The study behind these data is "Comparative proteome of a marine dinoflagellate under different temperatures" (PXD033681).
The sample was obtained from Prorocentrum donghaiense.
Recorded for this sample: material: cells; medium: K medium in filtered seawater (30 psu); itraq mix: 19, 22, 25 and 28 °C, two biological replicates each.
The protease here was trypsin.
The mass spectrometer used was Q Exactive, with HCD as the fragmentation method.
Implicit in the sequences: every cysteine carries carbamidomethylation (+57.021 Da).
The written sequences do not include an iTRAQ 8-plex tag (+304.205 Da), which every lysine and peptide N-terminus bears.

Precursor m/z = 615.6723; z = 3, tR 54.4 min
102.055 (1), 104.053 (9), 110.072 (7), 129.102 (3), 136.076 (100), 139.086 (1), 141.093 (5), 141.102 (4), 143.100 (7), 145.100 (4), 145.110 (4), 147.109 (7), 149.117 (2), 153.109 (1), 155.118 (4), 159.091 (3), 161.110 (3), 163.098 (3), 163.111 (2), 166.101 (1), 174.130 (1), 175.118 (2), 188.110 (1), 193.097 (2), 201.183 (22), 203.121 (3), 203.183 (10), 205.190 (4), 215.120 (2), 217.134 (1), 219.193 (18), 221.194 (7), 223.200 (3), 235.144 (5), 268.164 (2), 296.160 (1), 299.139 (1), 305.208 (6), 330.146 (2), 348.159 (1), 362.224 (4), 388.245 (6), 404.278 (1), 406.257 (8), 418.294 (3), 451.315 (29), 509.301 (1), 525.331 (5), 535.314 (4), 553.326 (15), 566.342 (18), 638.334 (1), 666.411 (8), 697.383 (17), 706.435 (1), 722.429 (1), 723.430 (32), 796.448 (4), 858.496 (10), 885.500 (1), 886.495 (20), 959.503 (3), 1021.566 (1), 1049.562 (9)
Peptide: TFIGYYVMDK
Posterior probability: 99%
Error: -2.9 ppm
Matched intensity: 63%
Bond coverage: 9 of 9
Precursor neutral mass: 1843.995 Da
Stretches of unproven order: none
Labelled peaks: 136.076 Imm-Y, 723.430 b4+, 451.315 y1+, 886.495 b5+, 566.342 y2+, 697.383 y3+, 553.326 b2+, 858.496 a5+, 1049.562 b6+, 104.053 Imm-M, 406.257 b1+, 666.411 b3+, 525.331 a2+, 796.448 y4+, 535.314 b2-H2O+, 959.503 y5+, 1021.566 a6+, 638.334 y8-NH3++